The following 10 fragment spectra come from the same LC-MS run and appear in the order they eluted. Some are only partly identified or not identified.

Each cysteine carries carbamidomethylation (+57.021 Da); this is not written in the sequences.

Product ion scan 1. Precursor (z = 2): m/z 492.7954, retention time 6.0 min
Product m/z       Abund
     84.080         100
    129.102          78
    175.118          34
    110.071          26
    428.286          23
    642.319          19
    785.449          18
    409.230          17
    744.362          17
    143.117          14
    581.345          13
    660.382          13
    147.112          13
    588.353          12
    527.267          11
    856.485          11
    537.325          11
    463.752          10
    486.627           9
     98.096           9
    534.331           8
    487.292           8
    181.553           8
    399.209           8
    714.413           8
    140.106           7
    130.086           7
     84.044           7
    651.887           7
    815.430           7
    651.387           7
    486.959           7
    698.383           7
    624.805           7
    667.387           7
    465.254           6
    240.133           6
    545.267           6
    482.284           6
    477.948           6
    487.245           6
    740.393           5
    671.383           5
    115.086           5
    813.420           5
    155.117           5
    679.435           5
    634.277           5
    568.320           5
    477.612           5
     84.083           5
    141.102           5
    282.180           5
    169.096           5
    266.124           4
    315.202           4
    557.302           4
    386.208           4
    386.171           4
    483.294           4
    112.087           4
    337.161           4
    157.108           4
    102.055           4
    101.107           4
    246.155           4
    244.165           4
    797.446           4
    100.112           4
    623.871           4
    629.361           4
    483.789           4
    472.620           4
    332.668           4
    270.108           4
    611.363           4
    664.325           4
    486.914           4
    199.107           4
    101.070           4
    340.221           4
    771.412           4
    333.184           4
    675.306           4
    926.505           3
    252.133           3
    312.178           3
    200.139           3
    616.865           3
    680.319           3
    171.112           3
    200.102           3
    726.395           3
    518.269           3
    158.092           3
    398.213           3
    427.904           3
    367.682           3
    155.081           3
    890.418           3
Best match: KAAGGATPK[Propionyl]K
Certainty: 40%
Assignments: {"84.080": "K-NH3 immonium", "101.107": "a1", "129.102": "y1-H2O", "130.086": "y1-NH3", "147.112": "y1", "200.139": "b2", "428.286": "y3", "483.789": "prec-H2O^2", "557.302": "b7", "714.413": "y7", "785.449": "y8", "856.485": "y9"}

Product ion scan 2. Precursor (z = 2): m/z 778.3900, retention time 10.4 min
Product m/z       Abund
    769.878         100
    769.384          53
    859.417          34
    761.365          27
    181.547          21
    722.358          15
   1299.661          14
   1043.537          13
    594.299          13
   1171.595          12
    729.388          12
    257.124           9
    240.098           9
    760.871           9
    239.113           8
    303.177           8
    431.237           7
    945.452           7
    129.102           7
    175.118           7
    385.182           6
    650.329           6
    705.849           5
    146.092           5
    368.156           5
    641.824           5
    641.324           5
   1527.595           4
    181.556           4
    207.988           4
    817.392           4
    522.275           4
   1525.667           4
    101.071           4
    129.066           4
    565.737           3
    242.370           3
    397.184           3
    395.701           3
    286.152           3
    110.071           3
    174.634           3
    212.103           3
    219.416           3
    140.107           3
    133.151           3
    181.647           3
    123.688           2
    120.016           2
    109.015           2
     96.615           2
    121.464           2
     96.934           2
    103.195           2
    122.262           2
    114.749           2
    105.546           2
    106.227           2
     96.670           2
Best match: QQQQK[Propionyl]HQYQQR
Certainty: 90%
Assignments: {"101.071": "a1", "110.071": "H immonium", "175.118": "y1", "239.113": "b2-H2O", "240.098": "b2-NH3", "257.124": "b2", "286.152": "y2-NH3", "303.177": "y2", "368.156": "b3-NH3", "385.182": "b3", "431.237": "y3", "522.275": "y7^2", "594.299": "y4", "641.824": "y9-NH3^2", "650.329": "y9^2", "705.849": "y10-NH3^2", "722.358": "y5", "769.384": "prec-H2O^2", "769.878": "prec-NH3^2", "817.392": "b6-NH3", "859.417": "y6", "945.452": "b7-NH3", "1043.537": "y7", "1171.595": "y8", "1299.661": "y9"}

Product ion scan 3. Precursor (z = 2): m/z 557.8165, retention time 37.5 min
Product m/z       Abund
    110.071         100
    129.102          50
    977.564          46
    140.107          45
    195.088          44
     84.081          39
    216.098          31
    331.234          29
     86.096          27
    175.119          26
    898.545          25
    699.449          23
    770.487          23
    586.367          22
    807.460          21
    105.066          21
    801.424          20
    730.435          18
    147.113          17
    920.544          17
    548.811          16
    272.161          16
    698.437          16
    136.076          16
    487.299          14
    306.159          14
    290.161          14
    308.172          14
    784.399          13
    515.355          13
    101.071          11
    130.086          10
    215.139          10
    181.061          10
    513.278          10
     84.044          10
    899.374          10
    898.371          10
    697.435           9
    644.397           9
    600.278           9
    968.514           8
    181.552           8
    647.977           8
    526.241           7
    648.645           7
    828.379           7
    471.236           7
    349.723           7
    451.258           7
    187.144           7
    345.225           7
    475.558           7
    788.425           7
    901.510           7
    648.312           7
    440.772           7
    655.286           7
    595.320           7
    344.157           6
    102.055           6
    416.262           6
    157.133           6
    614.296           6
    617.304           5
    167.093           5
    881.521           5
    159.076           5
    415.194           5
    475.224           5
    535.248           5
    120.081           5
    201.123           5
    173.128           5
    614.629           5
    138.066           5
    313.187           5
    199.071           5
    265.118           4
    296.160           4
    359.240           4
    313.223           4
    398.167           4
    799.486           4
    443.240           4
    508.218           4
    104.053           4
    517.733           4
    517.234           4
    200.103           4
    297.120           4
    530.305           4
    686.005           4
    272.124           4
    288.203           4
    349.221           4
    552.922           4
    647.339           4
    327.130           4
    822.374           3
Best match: HGLYEK[Propionyl]K[Propionyl]K
Certainty: 90%
Assignments: {"84.044": "E-H2O immonium", "84.081": "K-NH3 immonium", "86.096": "L/I immonium", "102.055": "E immonium", "110.071": "H immonium", "129.102": "y1-H2O", "130.086": "y1-NH3", "136.076": "Y immonium", "147.113": "y1", "167.093": "a2", "195.088": "b2", "290.161": "b3-H2O", "308.172": "b3", "313.223": "y2-H2O", "331.234": "y2", "443.240": "a4", "471.236": "b4", "515.355": "y3", "548.811": "prec-H2O^2", "600.278": "b5", "644.397": "y4", "784.399": "b6", "807.460": "y5", "920.544": "y6", "968.514": "b7", "977.564": "y7"}

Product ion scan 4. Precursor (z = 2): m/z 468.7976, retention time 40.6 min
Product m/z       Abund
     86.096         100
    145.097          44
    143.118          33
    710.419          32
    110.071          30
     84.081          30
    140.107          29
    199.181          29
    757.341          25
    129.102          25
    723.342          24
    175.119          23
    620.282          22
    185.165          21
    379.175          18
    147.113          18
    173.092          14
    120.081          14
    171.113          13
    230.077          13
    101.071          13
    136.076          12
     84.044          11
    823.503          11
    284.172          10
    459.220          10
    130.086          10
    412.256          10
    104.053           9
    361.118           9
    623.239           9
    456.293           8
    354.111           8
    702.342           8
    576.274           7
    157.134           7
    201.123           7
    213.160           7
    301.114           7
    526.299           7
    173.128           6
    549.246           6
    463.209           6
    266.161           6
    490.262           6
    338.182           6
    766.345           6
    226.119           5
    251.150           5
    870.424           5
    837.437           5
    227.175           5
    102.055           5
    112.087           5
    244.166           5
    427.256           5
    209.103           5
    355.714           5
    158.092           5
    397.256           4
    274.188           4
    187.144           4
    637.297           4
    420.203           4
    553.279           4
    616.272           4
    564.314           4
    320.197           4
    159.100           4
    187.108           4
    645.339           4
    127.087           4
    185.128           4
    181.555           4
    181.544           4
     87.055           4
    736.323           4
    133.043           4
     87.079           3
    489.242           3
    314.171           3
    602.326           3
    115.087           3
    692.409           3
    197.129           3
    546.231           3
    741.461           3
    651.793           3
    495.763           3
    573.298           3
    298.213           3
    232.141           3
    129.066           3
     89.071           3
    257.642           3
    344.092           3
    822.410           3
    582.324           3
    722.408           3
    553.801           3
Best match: LLK[Propionyl]ELHK
Certainty: 70%
Assignments: {"84.044": "E-H2O immonium", "84.081": "K-NH3 immonium", "86.096": "L/I immonium", "102.055": "E immonium", "110.071": "H immonium", "129.102": "y1-H2O", "130.086": "y1-NH3", "147.113": "y1", "199.181": "a2", "227.175": "b2", "266.161": "y2-H2O", "284.172": "y2", "355.714": "y5^2", "397.256": "y3", "412.256": "y6^2", "427.256": "LK[Propionyl]E internal", "526.299": "y4", "564.314": "K[Propionyl]ELH internal", "692.409": "y5-H2O", "710.419": "y5", "823.503": "y6"}

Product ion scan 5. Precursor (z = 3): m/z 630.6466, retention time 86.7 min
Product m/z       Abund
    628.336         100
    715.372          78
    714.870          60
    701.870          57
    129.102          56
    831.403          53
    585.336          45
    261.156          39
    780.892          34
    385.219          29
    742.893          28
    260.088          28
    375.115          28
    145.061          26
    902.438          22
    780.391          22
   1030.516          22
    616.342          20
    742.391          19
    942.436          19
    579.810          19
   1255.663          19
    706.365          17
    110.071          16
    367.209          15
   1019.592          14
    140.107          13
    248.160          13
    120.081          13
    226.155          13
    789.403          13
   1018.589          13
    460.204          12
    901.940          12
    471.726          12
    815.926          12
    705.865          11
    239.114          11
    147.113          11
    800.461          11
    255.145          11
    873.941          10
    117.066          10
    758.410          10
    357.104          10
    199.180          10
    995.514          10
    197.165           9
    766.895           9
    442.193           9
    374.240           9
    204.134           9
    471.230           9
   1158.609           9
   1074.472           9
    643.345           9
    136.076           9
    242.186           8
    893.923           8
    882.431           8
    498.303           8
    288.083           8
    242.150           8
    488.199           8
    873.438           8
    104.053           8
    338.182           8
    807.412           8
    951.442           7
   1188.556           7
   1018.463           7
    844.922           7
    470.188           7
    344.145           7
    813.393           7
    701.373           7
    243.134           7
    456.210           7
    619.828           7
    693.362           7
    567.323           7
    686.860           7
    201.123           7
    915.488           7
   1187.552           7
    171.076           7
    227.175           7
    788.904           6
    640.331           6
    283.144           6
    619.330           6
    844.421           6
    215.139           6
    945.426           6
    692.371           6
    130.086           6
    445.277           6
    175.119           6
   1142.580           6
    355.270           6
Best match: SGDDLFPKDDK[Propionyl]GNAIGGK
Certainty: 90%
Assignments: {"117.066": "a2", "120.081": "F immonium", "129.102": "y1-H2O", "130.086": "y1-NH3", "145.061": "b2", "147.113": "y1", "204.134": "y2", "242.150": "AIG internal", "260.088": "b3", "261.156": "y3", "288.083": "GDD internal", "344.145": "DDL internal", "357.104": "b4-H2O", "374.240": "y4", "375.115": "b4", "445.277": "y5", "456.210": "PKDD internal", "460.204": "a5", "470.188": "b5-H2O", "488.199": "b5", "579.810": "y11^2", "616.342": "y7", "619.330": "y12-H2O^2", "619.828": "y12-NH3^2", "628.336": "y12^2", "640.331": "PKDDK[Propionyl] internal", "693.362": "y13-NH3^2", "701.870": "y13^2", "758.410": "y14^2", "800.461": "y8", "807.412": "y15-NH3^2", "815.926": "y15^2", "873.438": "y16^2", "873.941": "y16^2 isotope", "915.488": "y9", "1030.516": "y10", "1158.609": "y11", "1255.663": "y12"}

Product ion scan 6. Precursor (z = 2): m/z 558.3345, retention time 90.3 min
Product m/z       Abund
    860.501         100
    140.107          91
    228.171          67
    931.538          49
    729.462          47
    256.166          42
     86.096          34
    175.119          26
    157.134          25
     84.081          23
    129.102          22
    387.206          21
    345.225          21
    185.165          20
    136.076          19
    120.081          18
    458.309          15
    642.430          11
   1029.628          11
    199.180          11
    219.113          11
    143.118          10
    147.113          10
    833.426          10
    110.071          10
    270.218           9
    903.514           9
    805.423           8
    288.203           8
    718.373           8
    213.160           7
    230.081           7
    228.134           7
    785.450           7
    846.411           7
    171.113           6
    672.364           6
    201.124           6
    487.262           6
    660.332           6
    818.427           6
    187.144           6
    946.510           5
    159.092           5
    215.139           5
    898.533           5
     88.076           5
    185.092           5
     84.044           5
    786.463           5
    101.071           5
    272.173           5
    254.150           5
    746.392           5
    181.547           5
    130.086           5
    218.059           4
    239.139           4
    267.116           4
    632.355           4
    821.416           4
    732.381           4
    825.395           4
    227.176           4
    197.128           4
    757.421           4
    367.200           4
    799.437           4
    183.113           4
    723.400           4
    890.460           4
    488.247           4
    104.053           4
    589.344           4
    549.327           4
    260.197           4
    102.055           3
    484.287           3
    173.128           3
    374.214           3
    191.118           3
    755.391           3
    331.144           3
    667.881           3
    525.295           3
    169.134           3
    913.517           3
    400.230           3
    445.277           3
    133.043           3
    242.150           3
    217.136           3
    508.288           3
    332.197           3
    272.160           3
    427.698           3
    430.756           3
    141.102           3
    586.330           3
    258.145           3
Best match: K[Propionyl]AMSK[Propionyl]LGLR
Certainty: 90%
Assignments: {"86.096": "L/I immonium", "104.053": "M immonium", "143.118": "LG-CO internal", "157.134": "a1", "171.113": "LG internal", "175.119": "y1", "228.171": "a2", "239.139": "b2-NH3", "254.150": "SK[Propionyl]-H2O internal", "256.166": "b2", "272.160": "SK[Propionyl] internal", "288.203": "y2", "345.225": "y3", "387.206": "b3", "430.756": "y7^2", "458.309": "y4", "549.327": "prec-H2O^2", "642.430": "y5", "729.462": "y6", "860.501": "y7", "931.538": "y8"}

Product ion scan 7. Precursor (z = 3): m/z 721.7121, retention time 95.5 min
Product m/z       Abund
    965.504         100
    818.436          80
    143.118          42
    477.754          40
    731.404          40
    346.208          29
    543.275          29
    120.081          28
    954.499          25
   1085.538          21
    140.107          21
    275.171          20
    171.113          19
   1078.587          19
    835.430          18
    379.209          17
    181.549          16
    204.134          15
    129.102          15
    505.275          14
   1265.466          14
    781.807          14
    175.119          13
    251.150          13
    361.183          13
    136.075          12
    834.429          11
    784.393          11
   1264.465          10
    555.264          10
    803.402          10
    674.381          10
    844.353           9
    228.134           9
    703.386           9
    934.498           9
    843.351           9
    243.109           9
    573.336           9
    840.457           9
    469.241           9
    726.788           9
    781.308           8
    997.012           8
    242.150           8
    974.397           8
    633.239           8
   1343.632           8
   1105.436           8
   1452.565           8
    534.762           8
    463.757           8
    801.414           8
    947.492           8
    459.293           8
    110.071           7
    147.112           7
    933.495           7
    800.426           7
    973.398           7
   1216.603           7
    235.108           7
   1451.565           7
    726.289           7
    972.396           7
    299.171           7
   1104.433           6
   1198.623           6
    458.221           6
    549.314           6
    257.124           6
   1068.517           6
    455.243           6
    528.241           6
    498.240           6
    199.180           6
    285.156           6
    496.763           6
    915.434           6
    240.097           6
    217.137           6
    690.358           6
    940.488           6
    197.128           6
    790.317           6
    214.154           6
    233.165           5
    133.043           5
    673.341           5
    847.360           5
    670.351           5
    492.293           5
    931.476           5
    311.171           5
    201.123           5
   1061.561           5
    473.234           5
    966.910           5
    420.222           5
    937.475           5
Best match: AVNQDKK[Propionyl]NMLFSGTNIAAGK
Certainty: 80%
Other contenders: AVNQDK[Propionyl]KNMLFSGTNIAAGK - 10%
Assignments, taking the likeliest candidate: {"120.081": "F immonium", "129.102": "y1-H2O", "143.118": "a2", "147.112": "y1", "171.113": "b2", "204.134": "y2", "228.134": "NI internal", "235.108": "FS internal", "243.109": "NQ internal", "275.171": "y3", "285.156": "b3", "299.171": "K[Propionyl]N internal", "346.208": "y4", "459.293": "y5", "469.241": "b8-NH3^2", "477.754": "b8^2", "528.241": "b5", "534.762": "b9-NH3^2", "543.275": "b9^2", "573.336": "y6", "674.381": "y7", "731.404": "y8", "800.426": "y9-H2O", "801.414": "y9-NH3", "818.436": "y9", "840.457": "b7", "931.476": "y17-NH3^2", "937.475": "b8-NH3", "947.492": "y10-H2O", "954.499": "b8", "965.504": "y10", "997.012": "y18^2", "1061.561": "y11-NH3", "1068.517": "b9-NH3", "1078.587": "y11", "1085.538": "b9", "1198.623": "b10"}

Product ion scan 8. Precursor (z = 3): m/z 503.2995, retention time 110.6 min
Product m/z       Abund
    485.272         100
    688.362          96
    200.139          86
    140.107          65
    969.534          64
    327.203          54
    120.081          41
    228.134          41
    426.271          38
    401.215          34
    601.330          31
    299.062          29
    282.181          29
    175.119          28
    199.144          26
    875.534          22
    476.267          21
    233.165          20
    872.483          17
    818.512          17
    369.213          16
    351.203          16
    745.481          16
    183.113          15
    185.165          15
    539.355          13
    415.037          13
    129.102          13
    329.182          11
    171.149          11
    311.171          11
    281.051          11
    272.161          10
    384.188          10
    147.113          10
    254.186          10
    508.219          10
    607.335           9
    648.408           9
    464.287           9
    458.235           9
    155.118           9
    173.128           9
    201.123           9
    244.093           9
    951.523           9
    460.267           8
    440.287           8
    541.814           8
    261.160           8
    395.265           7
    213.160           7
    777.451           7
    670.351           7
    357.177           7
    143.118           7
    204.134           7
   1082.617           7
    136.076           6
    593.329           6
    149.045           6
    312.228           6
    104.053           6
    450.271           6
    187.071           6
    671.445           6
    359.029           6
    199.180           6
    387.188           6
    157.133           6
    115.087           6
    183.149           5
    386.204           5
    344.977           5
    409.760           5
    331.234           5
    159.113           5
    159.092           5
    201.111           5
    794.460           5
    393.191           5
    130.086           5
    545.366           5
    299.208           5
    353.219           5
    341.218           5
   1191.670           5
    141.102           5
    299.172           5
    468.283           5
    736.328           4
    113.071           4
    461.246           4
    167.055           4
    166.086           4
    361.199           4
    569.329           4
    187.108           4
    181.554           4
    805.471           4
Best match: NLVVIPK[Propionyl]SVTPER
Certainty: 90%
Assignments: {"159.113": "SV-CO internal", "171.149": "VV-CO internal", "173.128": "VT-CO internal", "175.119": "y1", "183.113": "VT-H2O internal", "185.165": "LV-CO internal", "187.108": "SV internal", "199.144": "VV internal", "200.139": "a2", "201.111": "y3^2", "201.123": "VT internal", "213.160": "LV internal", "228.134": "b2", "254.186": "PK[Propionyl]-CO internal", "272.161": "K[Propionyl]S internal", "282.181": "PK[Propionyl] internal", "299.208": "a3", "312.228": "LVV internal", "327.203": "b3", "351.203": "PK[Propionyl]S-H2O internal", "369.213": "PK[Propionyl]S internal", "384.188": "y3-NH3", "395.265": "IPK[Propionyl] internal", "401.215": "y3", "426.271": "b4", "468.283": "PK[Propionyl]SV internal", "476.267": "y8-H2O^2", "485.272": "y8^2", "539.355": "b5", "541.814": "y9^2", "569.329": "PK[Propionyl]SVT internal", "601.330": "y5", "670.351": "y6-H2O", "688.362": "y6", "872.483": "y7", "951.523": "y8-H2O", "969.534": "y8", "1082.617": "y9"}

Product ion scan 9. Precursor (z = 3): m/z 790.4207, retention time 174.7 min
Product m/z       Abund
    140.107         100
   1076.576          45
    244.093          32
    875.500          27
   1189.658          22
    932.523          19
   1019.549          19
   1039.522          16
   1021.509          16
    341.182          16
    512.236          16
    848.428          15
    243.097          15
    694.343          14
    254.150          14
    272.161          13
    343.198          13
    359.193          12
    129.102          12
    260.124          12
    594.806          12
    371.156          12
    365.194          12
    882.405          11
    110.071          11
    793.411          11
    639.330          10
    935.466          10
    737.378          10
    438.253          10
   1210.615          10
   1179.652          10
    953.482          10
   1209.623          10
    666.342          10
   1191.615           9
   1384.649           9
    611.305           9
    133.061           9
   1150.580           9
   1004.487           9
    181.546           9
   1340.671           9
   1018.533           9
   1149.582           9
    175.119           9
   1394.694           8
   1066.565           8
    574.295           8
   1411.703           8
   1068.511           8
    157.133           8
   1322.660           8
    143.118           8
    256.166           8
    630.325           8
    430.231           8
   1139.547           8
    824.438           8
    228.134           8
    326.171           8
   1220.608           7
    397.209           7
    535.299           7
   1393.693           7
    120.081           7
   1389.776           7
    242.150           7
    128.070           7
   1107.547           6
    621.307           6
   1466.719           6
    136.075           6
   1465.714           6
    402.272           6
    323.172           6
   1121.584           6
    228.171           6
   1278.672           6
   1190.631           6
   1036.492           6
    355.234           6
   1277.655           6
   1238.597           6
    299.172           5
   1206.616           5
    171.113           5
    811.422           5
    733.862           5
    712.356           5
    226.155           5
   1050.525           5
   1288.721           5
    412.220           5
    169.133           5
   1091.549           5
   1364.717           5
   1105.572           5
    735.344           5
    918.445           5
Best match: KFDVN[Deamidated]TSAVQVLIEHIGNLDR
Certainty: 60%
Other contenders: KFDVNTSAVQ[Deamidated]VLIEHIGNLDR - 15%
Assignments, taking the likeliest candidate: {"110.071": "H immonium", "120.081": "F immonium", "175.119": "y1", "574.295": "y5", "824.438": "y7", "935.466": "y8-H2O", "953.482": "y8", "1066.565": "y9", "1179.652": "y10"}

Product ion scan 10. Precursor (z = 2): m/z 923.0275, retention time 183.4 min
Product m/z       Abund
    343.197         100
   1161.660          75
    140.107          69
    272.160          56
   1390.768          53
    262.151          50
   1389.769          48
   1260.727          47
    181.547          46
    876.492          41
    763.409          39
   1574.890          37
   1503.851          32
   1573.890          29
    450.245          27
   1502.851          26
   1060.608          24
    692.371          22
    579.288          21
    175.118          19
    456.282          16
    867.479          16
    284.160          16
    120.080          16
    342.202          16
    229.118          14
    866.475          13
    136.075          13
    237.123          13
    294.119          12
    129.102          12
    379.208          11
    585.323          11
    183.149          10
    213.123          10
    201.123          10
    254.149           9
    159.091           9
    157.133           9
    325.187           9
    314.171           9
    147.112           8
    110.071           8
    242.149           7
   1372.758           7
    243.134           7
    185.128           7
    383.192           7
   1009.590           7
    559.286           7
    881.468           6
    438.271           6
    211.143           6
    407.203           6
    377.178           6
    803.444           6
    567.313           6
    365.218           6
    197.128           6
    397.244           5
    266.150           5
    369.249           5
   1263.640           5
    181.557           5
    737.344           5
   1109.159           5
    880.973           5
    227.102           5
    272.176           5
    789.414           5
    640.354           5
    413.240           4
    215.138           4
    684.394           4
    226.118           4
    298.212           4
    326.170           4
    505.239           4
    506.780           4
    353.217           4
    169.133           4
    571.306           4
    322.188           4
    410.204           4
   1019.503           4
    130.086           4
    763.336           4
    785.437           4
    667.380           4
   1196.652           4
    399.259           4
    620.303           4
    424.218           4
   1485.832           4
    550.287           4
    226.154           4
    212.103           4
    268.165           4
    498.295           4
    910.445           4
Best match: SK[Propionyl]ALEVTK[Propionyl]LAIEAGFR
Certainty: 90%
Assignments: {"120.080": "F immonium", "157.133": "AL-CO internal", "175.118": "y1", "185.128": "AL internal", "201.123": "VT internal", "215.138": "LE-CO internal", "229.118": "EV internal", "243.134": "LE internal", "254.149": "b2-H2O", "272.160": "b2", "298.212": "K[Propionyl]L internal", "314.171": "ALE internal", "322.188": "y2", "325.187": "b3-H2O", "326.170": "b3-NH3", "342.202": "LEV internal", "343.197": "b3", "369.249": "K[Propionyl]AL internal", "379.208": "y3", "399.259": "TK[Propionyl]L internal", "413.240": "ALEV internal", "438.271": "b4-H2O", "450.245": "y4", "456.282": "b4", "567.313": "b5-H2O", "579.288": "y5", "585.323": "b5", "684.394": "b6", "692.371": "y6", "763.409": "y7", "785.437": "b7", "876.492": "y8", "1060.608": "y9", "1161.660": "y10", "1260.727": "y11", "1389.769": "y12", "1390.768": "y12 isotope", "1485.832": "y13-NH3", "1502.851": "y13", "1503.851": "y13 isotope", "1573.890": "y14", "1574.890": "y14 isotope"}

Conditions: Organisms in this study: Escherichia coli and Homo sapiens. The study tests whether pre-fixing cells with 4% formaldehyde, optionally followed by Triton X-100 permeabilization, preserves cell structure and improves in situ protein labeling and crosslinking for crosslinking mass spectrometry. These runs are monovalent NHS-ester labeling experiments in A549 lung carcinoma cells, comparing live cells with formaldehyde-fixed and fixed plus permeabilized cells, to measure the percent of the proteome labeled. Sample details: strain: A549; material: cells; treatment: 4% formaldehyde fixation; dose: 1 mM labeling reagent; time: 30 min labeling; medium: Ham's F-12K with 10% FBS. The protein sample was treated with trypsin for digestion. Mass spectrometer Orbitrap Eclipse, fragmentation HCD.